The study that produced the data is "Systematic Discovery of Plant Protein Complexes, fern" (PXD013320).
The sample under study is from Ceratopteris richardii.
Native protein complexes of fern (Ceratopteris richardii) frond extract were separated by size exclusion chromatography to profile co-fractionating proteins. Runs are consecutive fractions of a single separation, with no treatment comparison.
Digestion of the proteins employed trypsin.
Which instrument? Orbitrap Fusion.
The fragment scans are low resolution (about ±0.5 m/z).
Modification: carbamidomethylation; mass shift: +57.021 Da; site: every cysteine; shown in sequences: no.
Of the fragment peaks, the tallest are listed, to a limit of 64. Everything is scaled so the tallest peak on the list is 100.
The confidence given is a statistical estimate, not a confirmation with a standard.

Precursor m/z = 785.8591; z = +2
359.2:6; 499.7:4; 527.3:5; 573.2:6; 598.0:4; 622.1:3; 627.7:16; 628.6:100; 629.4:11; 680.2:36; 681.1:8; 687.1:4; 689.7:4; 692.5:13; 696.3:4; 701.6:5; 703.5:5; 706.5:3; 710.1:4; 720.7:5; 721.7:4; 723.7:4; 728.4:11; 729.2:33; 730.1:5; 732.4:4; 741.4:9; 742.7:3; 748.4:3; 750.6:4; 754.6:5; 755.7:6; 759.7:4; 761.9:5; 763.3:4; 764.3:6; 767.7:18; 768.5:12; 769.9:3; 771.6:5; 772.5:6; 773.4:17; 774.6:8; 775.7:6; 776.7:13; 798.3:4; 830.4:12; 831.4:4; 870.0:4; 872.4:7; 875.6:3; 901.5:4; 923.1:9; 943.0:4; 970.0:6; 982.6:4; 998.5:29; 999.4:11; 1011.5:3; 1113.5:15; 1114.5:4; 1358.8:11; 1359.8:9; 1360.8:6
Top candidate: GWDVDPAGPSPWMR (0.99)
Modifications: none
Formula: C71H99N19O20S
Monoisotopic mass: 1569.7034 Da
Precursor error: +0.1 ppm
Explained intensity: 25%
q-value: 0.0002
Measured neutral mass: 1569.704 Da
Order not fixed by the main ion series: G1-D3, P9-S10, P11-R14
Peaks accounted for: {"b3": 359.2, "y9++": 499.7, "b5": 573.2, "b7": 741.4, "y6": 773.4, "y6 iso1": 774.6, "precursor-H2O++": 776.7, "b8": 798.3, "y7": 830.4, "y7 iso1": 831.4, "y8": 901.5, "b10": 982.6, "y9": 998.5, "y9 iso1": 999.4, "y10": 1113.5, "y10 iso1": 1114.5}